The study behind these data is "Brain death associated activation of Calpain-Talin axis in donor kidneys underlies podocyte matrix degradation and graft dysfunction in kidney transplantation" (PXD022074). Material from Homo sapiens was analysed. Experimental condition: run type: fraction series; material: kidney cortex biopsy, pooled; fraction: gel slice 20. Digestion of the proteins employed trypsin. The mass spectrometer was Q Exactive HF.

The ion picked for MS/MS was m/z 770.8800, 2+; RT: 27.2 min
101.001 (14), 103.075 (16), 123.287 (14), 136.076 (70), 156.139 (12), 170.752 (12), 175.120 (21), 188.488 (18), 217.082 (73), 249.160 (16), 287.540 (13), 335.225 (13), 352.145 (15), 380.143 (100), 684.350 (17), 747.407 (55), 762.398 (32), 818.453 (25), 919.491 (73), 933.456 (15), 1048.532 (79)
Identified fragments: y1 175.120, y7 747.407, y8 818.453, y9 919.491, y10 1048.532, b2 217.082, b3 380.143, a3 352.145, immonium Y 136.076
Rank 1: SEYIETASGNKVSR (very likely, 90%)
PTMs: none; Precursor mass error: -4.8 ppm; Matched intensity: 73%; Bond coverage: 7 of 13; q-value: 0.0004; Observed mass: 1539.745 Da